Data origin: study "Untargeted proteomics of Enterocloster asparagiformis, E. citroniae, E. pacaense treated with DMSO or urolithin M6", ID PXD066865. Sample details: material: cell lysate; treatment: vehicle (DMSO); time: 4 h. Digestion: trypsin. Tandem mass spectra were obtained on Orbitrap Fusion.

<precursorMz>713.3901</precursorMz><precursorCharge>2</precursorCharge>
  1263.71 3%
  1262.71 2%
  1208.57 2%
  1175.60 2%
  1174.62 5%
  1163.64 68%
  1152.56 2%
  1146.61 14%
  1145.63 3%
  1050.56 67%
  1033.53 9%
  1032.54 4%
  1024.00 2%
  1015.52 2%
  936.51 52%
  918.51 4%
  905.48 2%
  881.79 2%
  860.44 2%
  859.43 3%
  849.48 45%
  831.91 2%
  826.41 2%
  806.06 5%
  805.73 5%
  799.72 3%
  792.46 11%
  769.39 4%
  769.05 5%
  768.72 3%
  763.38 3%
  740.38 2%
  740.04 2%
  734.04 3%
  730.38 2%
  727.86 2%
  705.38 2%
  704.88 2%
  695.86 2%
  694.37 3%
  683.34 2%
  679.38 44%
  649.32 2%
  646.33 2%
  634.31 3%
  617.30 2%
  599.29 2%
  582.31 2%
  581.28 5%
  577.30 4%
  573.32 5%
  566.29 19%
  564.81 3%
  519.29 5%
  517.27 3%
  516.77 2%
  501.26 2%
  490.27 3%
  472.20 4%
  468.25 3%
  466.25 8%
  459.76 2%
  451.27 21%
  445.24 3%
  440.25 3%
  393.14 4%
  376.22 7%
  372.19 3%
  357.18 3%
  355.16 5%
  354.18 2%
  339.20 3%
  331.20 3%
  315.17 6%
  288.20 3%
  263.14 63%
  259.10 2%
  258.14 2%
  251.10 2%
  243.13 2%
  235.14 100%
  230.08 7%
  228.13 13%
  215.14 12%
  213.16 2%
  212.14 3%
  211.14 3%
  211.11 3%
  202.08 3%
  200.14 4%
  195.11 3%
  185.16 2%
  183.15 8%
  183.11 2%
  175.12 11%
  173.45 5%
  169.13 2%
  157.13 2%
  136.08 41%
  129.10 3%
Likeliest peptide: YVLNSGIIDYIR [high, 99%]
PTMs: none
Formula: C66H104N16O19
Calculated monoisotopic mass: 1424.7664 Da
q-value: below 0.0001
Residues whose order the peaks leave open: none
Ion assignments:
175.12,y1
288.20,y2
451.27,y3
566.29,y4
679.38,y5
792.46,y6
849.48,y7
936.51,y8
1050.56,y9
1163.64,y10
1262.71,y11
263.14,b2
376.22,b3
490.27,b4
577.30,b5
634.31,b6
918.51,y8-H2O
459.76,y8-H2O^2
1032.54,y9-H2O
1033.53,y9-NH3
516.77,y9-H2O^2
517.27,y9-NH3^2
1145.63,y10-H2O
1146.61,y10-NH3
573.32,y10-H2O^2
730.38,b7-NH3
235.14,a2
185.16,int VL-CO
200.14,int LN-CO
202.08,int NS
213.16,int VL
228.13,int LN
258.14,int SGI
259.10,int NSG
315.17,int LNS
372.19,int LNSG
136.08,Imm-Y
1263.71,y11 isotope